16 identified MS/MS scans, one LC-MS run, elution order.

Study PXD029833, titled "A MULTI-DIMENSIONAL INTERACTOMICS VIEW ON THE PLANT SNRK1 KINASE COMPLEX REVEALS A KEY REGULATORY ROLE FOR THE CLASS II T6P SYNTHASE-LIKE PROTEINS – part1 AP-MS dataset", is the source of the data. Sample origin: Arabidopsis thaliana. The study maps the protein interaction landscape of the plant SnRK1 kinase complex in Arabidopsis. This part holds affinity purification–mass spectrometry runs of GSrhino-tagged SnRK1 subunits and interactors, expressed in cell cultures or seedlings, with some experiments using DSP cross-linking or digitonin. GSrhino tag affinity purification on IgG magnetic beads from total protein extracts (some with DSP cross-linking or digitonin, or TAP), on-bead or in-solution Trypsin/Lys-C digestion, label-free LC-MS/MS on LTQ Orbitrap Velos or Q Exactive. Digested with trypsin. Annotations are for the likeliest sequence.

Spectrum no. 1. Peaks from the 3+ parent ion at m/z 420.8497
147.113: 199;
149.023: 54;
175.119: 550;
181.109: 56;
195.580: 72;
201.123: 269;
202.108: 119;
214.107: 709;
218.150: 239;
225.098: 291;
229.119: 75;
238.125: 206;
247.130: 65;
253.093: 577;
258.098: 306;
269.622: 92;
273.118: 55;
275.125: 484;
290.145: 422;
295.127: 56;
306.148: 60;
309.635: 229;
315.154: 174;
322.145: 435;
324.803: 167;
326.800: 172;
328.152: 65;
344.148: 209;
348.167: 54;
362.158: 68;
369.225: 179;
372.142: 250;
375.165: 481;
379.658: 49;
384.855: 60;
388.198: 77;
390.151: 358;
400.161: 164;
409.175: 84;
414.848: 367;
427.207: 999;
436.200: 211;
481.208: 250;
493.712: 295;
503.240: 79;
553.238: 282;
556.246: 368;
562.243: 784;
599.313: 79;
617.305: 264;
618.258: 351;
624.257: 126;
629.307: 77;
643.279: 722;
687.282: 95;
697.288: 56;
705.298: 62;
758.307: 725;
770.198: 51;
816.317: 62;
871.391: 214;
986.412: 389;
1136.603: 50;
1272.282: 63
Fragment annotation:
175.119 y1+
195.580 b3++
201.123 int DL-CO
214.107 y3++
225.098 int HD-CO
229.119 int DL
247.130 a2+
253.093 int HD
269.622 y4-H2O++
273.118 y2-NH3+
275.125 b2+
290.145 y2+
309.635 b5++
322.145 y5++
344.148 b6-H2O++
362.158 a3+
372.142 b3-H2O+
375.165 y9+++
379.658 y6++
390.151 b3+
414.848 p-H2O+++
427.207 y3+
436.200 y7++
481.208 int HDLD
493.712 y8++
503.240 b4+
553.238 y9-H2O++
556.246 y4+
562.243 y9++
618.258 b5+
643.279 y5+
687.282 b6-H2O+
705.298 b6+
758.307 y6+
816.317 b7-H2O+
871.391 y7+
986.412 y8+
Assignment: HHDLDSEHDR (99%)
Formula: C50H73N19O20; Mass error: -0.5 ppm; Bonds covered: 9 of 9

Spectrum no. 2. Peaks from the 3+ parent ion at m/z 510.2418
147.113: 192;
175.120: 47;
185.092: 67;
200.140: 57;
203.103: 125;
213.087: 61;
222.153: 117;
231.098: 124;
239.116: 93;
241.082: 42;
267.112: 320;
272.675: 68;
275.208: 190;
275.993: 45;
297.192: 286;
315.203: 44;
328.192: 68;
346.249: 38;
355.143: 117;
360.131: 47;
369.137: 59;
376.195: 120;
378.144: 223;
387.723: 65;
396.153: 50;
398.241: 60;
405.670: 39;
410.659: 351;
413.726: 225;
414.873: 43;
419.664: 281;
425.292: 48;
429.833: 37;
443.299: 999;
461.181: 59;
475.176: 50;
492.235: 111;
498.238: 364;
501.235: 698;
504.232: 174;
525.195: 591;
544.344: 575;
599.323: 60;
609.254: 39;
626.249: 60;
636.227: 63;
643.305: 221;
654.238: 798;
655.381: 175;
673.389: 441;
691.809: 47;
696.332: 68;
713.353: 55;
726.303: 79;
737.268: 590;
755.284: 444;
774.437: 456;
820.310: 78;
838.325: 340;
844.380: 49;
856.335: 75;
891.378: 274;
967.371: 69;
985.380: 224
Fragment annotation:
147.113 y1+
185.092 int TT-H2O
200.140 int AK
203.103 int TT
213.087 int ET-H2O
222.153 y4++
231.098 int ET
239.116 a2+
267.112 b2+
272.675 y5++
275.208 y2+
297.192 int PAK
328.192 y6-H2O++
346.249 y3+
369.137 b6-H2O++
378.144 b6++
387.723 y7++
396.153 b3+
398.241 int TPAK
419.664 b7-H2O++
443.299 y4+
525.195 b4+
544.344 y5+
636.227 b5-H2O+
654.238 b5+
655.381 y6-H2O+
673.389 y6+
691.809 b12++
696.332 y12++
737.268 b6-H2O+
755.284 b6+
774.437 y7+
838.325 b7-H2O+
856.335 b7+
967.371 b8-H2O+
985.380 b8+
Assignment: HEEEETTETPAKK (99%)
Formula: C63H101N17O27; Mass error: -1.1 ppm; Bonds covered: 12 of 12

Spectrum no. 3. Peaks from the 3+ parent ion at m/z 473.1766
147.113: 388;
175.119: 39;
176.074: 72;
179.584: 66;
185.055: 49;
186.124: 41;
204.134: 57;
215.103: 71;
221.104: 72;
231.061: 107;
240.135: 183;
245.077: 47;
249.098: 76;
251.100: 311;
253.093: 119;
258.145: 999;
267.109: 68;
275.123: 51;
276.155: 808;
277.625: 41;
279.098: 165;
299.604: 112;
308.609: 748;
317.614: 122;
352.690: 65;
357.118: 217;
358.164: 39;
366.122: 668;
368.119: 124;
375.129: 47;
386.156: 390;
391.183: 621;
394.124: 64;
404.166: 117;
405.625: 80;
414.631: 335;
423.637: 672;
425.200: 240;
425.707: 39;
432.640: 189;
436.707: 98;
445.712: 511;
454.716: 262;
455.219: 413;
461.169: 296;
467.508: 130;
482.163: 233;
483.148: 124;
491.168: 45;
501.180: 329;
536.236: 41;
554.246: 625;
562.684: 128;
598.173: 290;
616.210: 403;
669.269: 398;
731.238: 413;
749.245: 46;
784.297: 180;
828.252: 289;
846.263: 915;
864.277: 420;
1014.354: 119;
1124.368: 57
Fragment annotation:
147.113 y1+
231.061 int DD
245.077 int DE
249.098 b2-H2O+
251.100 b4-H2O++
253.093 int HD
258.145 y2-H2O+
267.109 b2+
275.123 int HH
276.155 y2+
277.625 y4++
279.098 int DY
308.609 b5-H2O++
317.614 b5++
366.122 b6-H2O++
368.119 int HDD
375.129 b6++
386.156 b3-H2O+
391.183 y3+
394.124 int DDY
404.166 b3+
423.637 b7-H2O++
432.640 b7++
483.148 int HDDD
501.180 b4-H2O+
536.236 y4-H2O+
554.246 y4+
562.684 b9-H2O++
616.210 b5-H2O+
669.269 y5+
731.238 b6-H2O+
749.245 b6+
784.297 y6+
846.263 b7-H2O+
864.277 b7+
1014.354 y8+
1124.368 b9-H2O+
Assignment: EHHDDDDYDEK (99%)
Formula: C57H76N16O27; Mass error: +1.0 ppm; Bonds covered: 8 of 10

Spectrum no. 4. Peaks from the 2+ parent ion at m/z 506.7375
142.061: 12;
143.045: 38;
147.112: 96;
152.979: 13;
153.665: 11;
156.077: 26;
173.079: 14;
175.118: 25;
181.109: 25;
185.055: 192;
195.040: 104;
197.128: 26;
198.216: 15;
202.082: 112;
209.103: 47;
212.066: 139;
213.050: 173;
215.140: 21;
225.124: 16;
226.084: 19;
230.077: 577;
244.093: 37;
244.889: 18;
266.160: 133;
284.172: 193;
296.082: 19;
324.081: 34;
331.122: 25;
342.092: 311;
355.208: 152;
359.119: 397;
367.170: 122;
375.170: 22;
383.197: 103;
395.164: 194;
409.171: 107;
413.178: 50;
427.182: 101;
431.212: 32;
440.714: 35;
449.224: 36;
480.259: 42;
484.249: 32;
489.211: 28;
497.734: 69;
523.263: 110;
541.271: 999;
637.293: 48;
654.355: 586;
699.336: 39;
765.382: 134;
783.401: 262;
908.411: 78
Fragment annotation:
147.112 y1+
181.109 int AH-CO
202.082 a2+
209.103 int AH
212.066 b2-H2O+
213.050 b2-NH3+
226.084 int NE-H2O
230.077 b2+
244.093 int NE
266.160 y2-H2O+
284.172 y2+
331.122 a3+
342.092 b3-NH3+
355.208 y3+
359.119 b3+
383.197 y7-H2O++
395.164 int GEAH
440.714 y8-NH3++
449.224 y8++
484.249 y4+
497.734 p-H2O++
523.263 y5-H2O+
541.271 y5+
654.355 y6+
765.382 y7-H2O+
783.401 y7+
Assignment: DNELGEAHK (99%)
Formula: C41H65N13O17; Mass error: -1.7 ppm; Bonds covered: 8 of 8

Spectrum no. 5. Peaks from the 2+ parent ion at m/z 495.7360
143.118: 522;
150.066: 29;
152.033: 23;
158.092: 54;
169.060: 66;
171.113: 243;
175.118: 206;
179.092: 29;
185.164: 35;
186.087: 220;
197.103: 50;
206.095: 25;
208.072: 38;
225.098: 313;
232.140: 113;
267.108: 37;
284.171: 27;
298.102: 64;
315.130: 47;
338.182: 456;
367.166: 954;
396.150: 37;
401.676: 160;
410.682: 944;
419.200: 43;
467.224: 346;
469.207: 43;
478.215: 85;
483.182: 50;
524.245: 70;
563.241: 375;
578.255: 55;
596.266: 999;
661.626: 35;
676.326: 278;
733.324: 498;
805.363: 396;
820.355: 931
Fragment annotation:
143.118 a2+
158.092 y1-NH3+
171.113 b2+
175.118 y1+
197.103 int SH-CO
225.098 int SH
267.108 int HE
338.182 y2+
367.166 y5++
396.150 int HEE
401.676 y6-H2O++
410.682 y6++
467.224 y3+
483.182 int SHEE
524.245 b5+
578.255 y4-H2O+
596.266 y4+
733.324 y5+
820.355 y6+
Assignment: GLSHEEYR (99%)
Formula: C42H63N13O15; Mass error: +0.8 ppm; Bonds covered: 6 of 7

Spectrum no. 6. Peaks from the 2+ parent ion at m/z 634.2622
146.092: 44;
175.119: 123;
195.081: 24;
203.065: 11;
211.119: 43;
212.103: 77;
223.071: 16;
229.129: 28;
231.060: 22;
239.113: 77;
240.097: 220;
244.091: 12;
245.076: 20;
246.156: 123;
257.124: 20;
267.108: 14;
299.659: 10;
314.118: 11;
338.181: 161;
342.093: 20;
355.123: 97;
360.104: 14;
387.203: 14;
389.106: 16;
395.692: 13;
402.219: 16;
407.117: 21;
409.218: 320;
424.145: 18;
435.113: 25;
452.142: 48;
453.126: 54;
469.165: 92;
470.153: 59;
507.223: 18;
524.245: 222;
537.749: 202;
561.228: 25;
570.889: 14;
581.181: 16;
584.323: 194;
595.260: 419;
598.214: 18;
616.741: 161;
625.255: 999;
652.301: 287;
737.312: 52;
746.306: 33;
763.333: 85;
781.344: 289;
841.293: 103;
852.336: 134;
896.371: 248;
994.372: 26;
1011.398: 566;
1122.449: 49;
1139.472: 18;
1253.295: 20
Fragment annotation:
175.119 y1+
203.065 int DD-CO
229.129 a2+
231.060 int DD
239.113 b2-H2O+
240.097 b2-NH3+
244.091 int QD
245.076 int DE
246.156 y2+
257.124 b2+
342.093 int DDE-H2O
355.123 b3-NH3+
360.104 int DDE
409.218 y3+
469.165 b4-H2O+
470.153 b4-NH3+
507.223 y4-NH3+
524.245 y4+
561.228 y9-H2O++
598.214 b5-H2O+
625.255 p-H2O++
652.301 y5+
763.333 y6-H2O+
781.344 y6+
841.293 b7-H2O+
896.371 y7+
994.372 y8-NH3+
1011.398 y8+
Assignment: QQDDEQDYAR (99%)
Formula: C50H74N16O23; Mass error: -1.1 ppm; Bonds covered: 8 of 9

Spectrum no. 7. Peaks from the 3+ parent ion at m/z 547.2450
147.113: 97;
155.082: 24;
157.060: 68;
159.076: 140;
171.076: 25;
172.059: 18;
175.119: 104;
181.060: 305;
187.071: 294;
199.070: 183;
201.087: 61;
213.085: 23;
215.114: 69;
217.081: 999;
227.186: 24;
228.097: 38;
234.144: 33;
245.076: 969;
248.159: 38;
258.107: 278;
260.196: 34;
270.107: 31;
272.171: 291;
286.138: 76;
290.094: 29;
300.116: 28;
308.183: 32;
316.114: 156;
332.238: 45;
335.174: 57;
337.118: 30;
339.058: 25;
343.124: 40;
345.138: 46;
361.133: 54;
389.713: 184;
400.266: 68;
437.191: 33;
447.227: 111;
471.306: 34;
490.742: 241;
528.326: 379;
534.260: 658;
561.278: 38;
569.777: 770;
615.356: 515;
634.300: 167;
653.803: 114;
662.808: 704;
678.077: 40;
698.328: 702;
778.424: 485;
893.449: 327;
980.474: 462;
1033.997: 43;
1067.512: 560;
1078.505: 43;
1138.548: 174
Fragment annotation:
159.076 int AS
175.119 y1+
187.071 int GE
201.087 int EA
217.081 a2+
245.076 b2+
258.107 int EAG
272.171 y2+
308.183 y6++
316.114 b3+
345.138 int GEAS
361.133 int ASSD
389.713 y7++
400.266 y3+
447.227 y8++
471.306 y4+
490.742 y9++
528.326 y5+
534.260 y10++
569.777 y11++
615.356 y6+
634.300 y12++
653.803 y13-H2O++
662.808 y13++
698.328 y14++
778.424 y7+
893.449 y8+
980.474 y9+
1067.512 y10+
1138.548 y11+
Assignment: DEAGEASSDYSGAKPR (99%)
Formula: C66H102N20O29; Mass error: +0.6 ppm; Bonds covered: 14 of 15; Protein match: (thale cress) hypothetical protein (AT9943_LOCUS15160, A0A7G2EYF9); Residues: 326-341; Taxon: Arabidopsis thaliana

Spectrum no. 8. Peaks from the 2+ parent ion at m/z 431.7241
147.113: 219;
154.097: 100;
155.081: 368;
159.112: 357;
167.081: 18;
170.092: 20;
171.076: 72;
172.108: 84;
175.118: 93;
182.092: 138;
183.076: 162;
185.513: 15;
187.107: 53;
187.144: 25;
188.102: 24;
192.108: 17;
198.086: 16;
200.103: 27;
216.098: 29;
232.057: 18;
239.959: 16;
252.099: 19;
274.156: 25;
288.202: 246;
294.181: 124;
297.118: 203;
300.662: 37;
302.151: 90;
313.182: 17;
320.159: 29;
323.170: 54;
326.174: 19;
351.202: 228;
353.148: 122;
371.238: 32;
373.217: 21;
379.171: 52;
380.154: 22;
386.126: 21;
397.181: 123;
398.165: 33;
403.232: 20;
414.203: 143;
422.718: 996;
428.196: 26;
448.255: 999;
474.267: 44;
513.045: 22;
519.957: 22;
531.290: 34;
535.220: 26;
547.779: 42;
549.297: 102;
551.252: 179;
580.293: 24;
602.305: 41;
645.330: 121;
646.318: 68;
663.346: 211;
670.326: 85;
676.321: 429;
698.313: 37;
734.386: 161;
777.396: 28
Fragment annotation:
147.113 y1+
155.081 int PG
172.108 a2+
182.092 b2-H2O+
183.076 b2-NH3+
188.102 int NT-CO
198.086 int NT-H2O
200.103 b2+
216.098 int NT
294.181 y2+
297.118 b3-NH3+
302.151 int PGF
323.170 y6-H2O++
351.202 y3+
397.181 b4-H2O+
398.165 b4-NH3+
422.718 p-H2O++
448.255 y4+
531.290 y5-H2O+
549.297 y5+
551.252 b6-H2O+
645.330 y6-H2O+
646.318 y6-NH3+
663.346 y6+
734.386 y7+
Assignment: QANTPGFK (99%)
Formula: C38H59N11O12; Mass error: -0.9 ppm; Bonds covered: 7 of 7

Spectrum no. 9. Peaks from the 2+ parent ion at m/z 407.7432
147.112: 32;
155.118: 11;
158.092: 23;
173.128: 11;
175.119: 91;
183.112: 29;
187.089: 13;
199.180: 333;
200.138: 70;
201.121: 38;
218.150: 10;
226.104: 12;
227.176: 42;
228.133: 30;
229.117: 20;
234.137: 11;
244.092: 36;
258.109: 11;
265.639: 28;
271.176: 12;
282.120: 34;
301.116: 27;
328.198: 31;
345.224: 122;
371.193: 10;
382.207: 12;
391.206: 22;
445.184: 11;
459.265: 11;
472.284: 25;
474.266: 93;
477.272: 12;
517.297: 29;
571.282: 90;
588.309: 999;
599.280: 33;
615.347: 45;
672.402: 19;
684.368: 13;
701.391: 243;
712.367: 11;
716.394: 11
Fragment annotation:
158.092 y1-NH3+
175.119 y1+
199.180 a2+
200.138 int IN-CO
227.176 b2+
228.133 int IN
244.092 int NE
271.176 y2-NH3+
301.116 int NEG
328.198 y3-NH3+
345.224 y3+
474.266 y4+
571.282 y5-NH3+
588.309 y5+
684.368 y6-NH3+
701.391 y6+
Assignment: LINEGLR (98%)
Formula: C35H63N11O11; Mass error: +1.2 ppm; Bonds covered: 5 of 6

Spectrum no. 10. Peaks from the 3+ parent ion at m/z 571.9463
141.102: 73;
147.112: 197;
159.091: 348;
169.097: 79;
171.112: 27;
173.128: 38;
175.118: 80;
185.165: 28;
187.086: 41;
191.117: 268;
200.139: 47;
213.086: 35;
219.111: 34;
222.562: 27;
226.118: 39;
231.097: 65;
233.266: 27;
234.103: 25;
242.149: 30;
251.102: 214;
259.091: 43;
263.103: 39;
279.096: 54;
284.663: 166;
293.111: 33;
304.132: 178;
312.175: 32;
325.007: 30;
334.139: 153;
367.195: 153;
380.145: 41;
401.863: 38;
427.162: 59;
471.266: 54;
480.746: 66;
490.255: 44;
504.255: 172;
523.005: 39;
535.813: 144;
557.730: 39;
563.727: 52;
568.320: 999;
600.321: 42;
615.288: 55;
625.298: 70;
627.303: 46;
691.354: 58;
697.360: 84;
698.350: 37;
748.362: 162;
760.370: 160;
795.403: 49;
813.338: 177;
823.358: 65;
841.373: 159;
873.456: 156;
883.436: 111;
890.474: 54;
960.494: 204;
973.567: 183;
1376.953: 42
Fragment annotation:
147.112 y1+
200.139 b2+
334.139 int AFD
367.195 y3+
380.145 int YES
480.746 y8++
504.255 y4+
615.288 y5-NH3+
625.298 b5+
760.370 y6+
823.358 b7-H2O+
841.373 b7+
873.456 y7+
960.494 y8+
Assignment: KAFDYESLQQHGYK (99%)
Formula: C78H112N20O24; Mass error: +0.7 ppm; Bonds covered: 8 of 13

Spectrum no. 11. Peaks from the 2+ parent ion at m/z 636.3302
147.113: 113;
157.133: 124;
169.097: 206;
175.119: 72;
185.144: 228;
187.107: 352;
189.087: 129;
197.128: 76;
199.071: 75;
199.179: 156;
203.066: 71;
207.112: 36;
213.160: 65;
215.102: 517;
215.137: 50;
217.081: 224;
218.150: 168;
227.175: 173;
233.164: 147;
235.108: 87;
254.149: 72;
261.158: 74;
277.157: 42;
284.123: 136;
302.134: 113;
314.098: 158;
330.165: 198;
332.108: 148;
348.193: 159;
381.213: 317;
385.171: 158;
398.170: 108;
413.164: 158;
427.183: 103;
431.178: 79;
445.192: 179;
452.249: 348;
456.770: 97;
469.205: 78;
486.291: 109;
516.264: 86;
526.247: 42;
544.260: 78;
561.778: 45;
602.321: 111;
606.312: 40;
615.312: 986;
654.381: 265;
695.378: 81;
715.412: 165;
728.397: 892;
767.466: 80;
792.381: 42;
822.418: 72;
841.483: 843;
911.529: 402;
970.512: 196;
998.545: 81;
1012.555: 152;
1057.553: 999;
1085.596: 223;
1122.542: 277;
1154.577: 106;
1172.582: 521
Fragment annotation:
147.113 y1+
187.107 a2+
189.087 int SE-CO
199.071 int SE-H2O
199.179 int LI-CO
203.066 int DS
207.112 int YA-CO
215.102 b2+
217.081 int SE
218.150 y2+
227.175 int LI
235.108 int YA
284.123 b3-H2O+
302.134 b3+
314.098 int DSE-H2O
330.165 int SEL
332.108 int DSE
348.193 int IYA
381.213 y3+
398.170 int YAY
413.164 b4-H2O+
431.178 b4+
445.192 int DSEL
452.249 y4+
469.205 int YAYA
516.264 a5+
526.247 b5-H2O+
544.260 b5+
615.312 y5+
728.397 y6+
841.483 y7+
1057.553 y9+
1154.577 y10-H2O+
1172.582 y10+
Assignment: VDSELIYAYAK (99%)
Formula: C59H90N12O19; Mass error: +1.0 ppm; Bonds covered: 10 of 10

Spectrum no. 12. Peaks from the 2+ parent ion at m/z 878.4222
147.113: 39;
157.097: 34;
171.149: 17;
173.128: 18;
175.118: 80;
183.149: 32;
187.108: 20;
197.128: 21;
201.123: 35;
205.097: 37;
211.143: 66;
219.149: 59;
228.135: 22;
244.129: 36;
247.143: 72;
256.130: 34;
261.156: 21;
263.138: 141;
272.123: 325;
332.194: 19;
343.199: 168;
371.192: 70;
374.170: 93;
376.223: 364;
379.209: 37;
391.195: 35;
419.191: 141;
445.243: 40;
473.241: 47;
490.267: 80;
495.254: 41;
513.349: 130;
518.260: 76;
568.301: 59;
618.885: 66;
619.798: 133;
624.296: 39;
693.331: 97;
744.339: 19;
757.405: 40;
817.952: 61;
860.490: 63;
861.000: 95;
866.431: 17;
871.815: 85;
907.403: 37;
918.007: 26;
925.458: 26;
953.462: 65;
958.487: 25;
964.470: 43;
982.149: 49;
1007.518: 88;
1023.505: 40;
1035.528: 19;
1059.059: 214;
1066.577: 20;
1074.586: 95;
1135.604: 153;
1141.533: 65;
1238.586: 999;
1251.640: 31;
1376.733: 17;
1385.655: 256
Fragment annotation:
147.113 y1+
157.097 b2+
173.128 int SL-CO
201.123 int SL
219.149 int VF-CO
244.129 a3+
247.143 int VF
261.156 y2+
272.123 b3+
332.194 y3+
343.199 a4+
371.192 b4+
419.191 int GDVF
490.267 a5+
495.254 y4+
518.260 b5+
619.798 y11++
624.296 y5+
693.331 y12++
866.431 y7+
953.462 y8+
1141.533 y10+
1238.586 y11+
1385.655 y12+
Assignment: VGDVFPSTSLEEYANK (99%)
Formula: C78H118N18O28; Mass error: -3.7 ppm; Bonds covered: 12 of 15

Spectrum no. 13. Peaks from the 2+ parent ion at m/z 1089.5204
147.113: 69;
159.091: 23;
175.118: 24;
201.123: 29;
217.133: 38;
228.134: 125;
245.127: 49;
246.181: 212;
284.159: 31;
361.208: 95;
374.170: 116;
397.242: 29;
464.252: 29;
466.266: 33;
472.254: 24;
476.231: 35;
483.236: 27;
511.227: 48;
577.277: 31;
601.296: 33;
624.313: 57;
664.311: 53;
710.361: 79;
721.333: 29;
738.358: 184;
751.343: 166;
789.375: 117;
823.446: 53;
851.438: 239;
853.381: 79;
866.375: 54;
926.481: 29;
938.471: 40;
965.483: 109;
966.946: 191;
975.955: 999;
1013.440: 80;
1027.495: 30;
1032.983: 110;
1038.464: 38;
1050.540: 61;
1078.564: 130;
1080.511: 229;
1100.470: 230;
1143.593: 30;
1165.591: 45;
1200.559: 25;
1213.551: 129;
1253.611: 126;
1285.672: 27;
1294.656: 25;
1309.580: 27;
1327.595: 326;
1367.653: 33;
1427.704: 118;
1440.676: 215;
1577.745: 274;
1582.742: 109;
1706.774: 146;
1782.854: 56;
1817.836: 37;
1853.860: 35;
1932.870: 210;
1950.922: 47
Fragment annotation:
147.113 y1+
201.123 int LS
217.133 int PF-CO
228.134 b2+
245.127 int PF
246.181 y2+
361.208 y3+
374.170 int PFE
472.254 b4+
476.231 y4+
511.227 int PFEH
577.277 y5+
601.296 b5+
624.313 int PFEHL
664.311 y6+
710.361 a6+
721.333 b6-NH3+
738.358 b6+
751.343 y7+
789.375 y14++
823.446 a7+
851.438 b7+
866.375 y8+
965.483 b8+
966.946 b17++
975.955 y17++
1013.440 y9+
1032.983 y18++
1078.564 b9+
1080.511 p-H2O++
1100.470 y10+
1165.591 b10+
1213.551 y11+
1294.656 b11-H2O+
1309.580 y12-H2O+
1327.595 y12+
1427.704 b12+
1440.676 y13+
1577.745 y14+
1706.774 y15+
1817.836 b16+
1853.860 y16+
1932.870 b17+
1950.922 y17+
Assignment: LNPFEHLNLSFDSSTDDVK (99%)
Formula: C96H144N24O34; Mass error: -0.7 ppm; Bonds covered: 18 of 18; Protein match: Chaperone DnaJ-domain superfamily protein (At5g22080, Q9C580); Residues: 37-55; Taxon: Arabidopsis thaliana

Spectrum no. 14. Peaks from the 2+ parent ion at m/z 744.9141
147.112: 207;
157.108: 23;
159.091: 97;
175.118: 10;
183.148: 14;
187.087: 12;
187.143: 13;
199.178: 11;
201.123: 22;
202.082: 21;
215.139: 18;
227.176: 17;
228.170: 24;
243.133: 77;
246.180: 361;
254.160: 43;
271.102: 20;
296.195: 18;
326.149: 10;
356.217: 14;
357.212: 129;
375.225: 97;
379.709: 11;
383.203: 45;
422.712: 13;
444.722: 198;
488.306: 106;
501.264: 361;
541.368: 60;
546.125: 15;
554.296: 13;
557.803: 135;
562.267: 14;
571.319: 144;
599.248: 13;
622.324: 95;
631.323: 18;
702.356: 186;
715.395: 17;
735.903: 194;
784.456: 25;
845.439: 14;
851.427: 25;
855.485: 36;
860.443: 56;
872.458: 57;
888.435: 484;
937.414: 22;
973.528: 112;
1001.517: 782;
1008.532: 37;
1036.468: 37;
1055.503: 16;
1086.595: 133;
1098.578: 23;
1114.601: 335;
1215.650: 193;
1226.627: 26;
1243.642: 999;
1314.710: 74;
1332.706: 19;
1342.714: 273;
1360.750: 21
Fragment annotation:
147.112 y1+
159.091 immonium W
199.178 int LL-CO
215.139 int LE-CO
227.176 int LL
228.170 y2-H2O+
243.133 int LE
246.180 y2+
254.160 b2+
356.217 int LLE
357.212 y3-H2O+
375.225 y3+
383.203 b3+
444.722 b7++
488.306 y4+
501.264 b8++
557.803 b9++
622.324 b10++
631.323 b5+
702.356 b6+
735.903 p-H2O++
860.443 a7+
888.435 b7+
973.528 a8+
1001.517 b8+
1114.601 b9+
1215.650 a10+
1226.627 b10-NH3+
1243.642 b10+
1314.710 y11-H2O+
1332.706 y11+
1342.714 b11+
Assignment: RPEFTAWLLEVK (99%)
Formula: C71H109N17O18; Mass error: -0.0 ppm; Bonds covered: 10 of 11

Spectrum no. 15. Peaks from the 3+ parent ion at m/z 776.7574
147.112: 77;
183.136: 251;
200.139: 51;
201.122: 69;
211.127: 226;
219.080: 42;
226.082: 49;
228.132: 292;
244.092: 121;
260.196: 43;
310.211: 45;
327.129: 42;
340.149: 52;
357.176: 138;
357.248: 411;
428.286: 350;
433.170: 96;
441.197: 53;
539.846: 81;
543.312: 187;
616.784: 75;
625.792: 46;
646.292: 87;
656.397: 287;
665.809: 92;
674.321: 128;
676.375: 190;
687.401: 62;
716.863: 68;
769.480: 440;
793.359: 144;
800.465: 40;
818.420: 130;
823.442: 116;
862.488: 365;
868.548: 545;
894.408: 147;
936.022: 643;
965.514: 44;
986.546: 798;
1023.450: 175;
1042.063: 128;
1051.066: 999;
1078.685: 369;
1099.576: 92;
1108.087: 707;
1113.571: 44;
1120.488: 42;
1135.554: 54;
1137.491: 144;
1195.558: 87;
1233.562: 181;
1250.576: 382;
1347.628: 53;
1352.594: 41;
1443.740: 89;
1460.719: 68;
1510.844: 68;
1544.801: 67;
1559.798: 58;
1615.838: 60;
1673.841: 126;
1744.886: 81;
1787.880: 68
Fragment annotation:
147.112 y1+
200.139 a2+
226.082 int NE-H2O
228.132 b2+
244.092 int NE
260.196 y2+
310.211 int PIV
340.149 b3-NH3+
357.176 b3+
357.248 y3+
428.286 y4+
433.170 int PGYD
441.197 b4-NH3+
539.846 y10++
543.312 y5+
616.784 b11-H2O++
625.792 b11++
656.397 y6+
665.809 b12-NH3++
674.321 b12++
769.480 y7+
818.420 b7+
862.488 y16++
868.548 y8+
936.022 y17++
986.546 y18++
1042.063 y19-H2O++
1051.066 y19++
1078.685 y10+
1099.576 y20-NH3++
1108.087 y20++
1135.554 b10+
1233.562 b11-NH3+
1250.576 b11+
1347.628 b12+
1460.719 b13+
1510.844 y14+
Assignment: INETFGRPGYDPIVLIDAPLK (99%)
Formula: C108H170N26O31; Mass error: -0.9 ppm; Bonds covered: 17 of 20

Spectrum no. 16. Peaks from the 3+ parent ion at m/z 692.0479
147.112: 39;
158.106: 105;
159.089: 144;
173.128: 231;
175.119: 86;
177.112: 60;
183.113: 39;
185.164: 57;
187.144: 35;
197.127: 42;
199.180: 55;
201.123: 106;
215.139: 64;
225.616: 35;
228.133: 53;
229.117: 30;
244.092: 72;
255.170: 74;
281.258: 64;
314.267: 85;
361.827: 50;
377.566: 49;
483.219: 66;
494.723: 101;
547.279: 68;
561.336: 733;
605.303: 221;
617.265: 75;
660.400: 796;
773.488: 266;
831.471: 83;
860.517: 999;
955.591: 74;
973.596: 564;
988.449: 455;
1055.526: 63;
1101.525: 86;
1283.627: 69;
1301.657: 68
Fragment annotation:
159.089 immonium W
173.128 int IS-CO
175.119 y1+
183.113 int IS-H2O
201.123 int IS
228.133 int QV
561.336 y5+
617.265 b6+
660.400 y6+
773.488 y7+
860.517 y8+
955.591 y9-H2O+
973.596 y9+
988.449 b10+
1101.525 b11+
1283.627 b13-H2O+
1301.657 b13+
Assignment: SASGWQVSNALISLVSSVLR (90%)
Formula: C91H152N26O29; Mass error: +0.0 ppm; Bonds covered: 8 of 19